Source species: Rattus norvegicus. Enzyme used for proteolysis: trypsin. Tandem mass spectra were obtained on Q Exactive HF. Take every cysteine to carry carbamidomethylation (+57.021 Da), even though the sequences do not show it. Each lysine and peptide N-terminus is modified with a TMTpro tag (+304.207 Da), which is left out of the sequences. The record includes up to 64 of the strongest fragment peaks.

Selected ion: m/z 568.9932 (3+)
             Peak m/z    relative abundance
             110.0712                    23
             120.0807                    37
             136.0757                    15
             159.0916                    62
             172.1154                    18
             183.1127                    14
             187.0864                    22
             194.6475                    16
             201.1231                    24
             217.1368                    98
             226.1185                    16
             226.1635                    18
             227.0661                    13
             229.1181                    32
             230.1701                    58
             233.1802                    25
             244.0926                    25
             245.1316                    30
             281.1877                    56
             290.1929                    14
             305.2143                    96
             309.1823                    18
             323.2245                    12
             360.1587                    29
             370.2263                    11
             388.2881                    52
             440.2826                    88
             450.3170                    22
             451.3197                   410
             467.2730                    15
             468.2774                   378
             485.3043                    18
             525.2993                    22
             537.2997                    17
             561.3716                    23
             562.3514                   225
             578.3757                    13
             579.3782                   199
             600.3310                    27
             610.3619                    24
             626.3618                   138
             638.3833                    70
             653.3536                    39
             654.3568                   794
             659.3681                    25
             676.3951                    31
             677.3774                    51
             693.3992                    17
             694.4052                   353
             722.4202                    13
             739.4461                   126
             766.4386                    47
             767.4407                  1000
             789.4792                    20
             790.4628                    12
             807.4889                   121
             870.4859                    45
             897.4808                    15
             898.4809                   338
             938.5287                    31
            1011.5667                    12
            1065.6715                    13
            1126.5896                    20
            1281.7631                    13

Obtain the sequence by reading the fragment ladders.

The 3+ precursor at m/z 568.9932 corresponds to a neutral mass of 1703.958 Da.

The y series is read from the C-terminus and starts from water plus a proton (19.018):
y1 451.3197: +432.3019 = K(+304.21)
y2 579.3782: +128.0585 = Q
y3 694.4052: +115.0270 = D
y4 807.4889: +113.0837 = L/I
y5 938.5287: +131.0398 = M
From the last y ion to the intact peptide (MH+): 766.44 = unidentified residues

b ions, from the N-terminus, starting at a proton (1.007):
b1 468.2774: +467.2701 = Y with the terminal +304.21
b2 654.3568: +186.0794 = W
b3 767.4407: +113.0839 = L/I
b4 898.4809: +131.0402 = M
b5 1011.5667: +113.0858 = L/I
b6 1126.5896: +115.0229 = D
The whole peptide (MH+ - H2O) lies 560.36 above the last b ion, matching a gap that could be K(+304.21) + Q

The spectrum is assigned to YWLMLDQK, calculated mass 1703.957 Da. Telling L from I takes more than these masses.

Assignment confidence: 99%
Peak assignments:
136.08,imm. Y
159.09,imm. W
201.12,int(LD-CO)
217.14,int(LM-CO)
226.16,y1²⁺
229.12,int(LD)
244.09,int(DQ)
245.13,int(LM)
290.19,y2²⁺
305.21,intact tag
360.16,int(MLD)
440.28,a1
451.32,y1
468.28,b1
561.37,y2-H2O
562.35,y2-NH3
579.38,y2
626.36,a2
654.36,b2
676.40,y3-H2O
677.38,y3-NH3
694.41,y3
739.45,a3
767.44,b3
789.48,y4-H2O
790.46,y4-NH3
807.49,y4
870.49,a4
898.48,b4
938.53,y5
1011.57,b5
1126.59,b6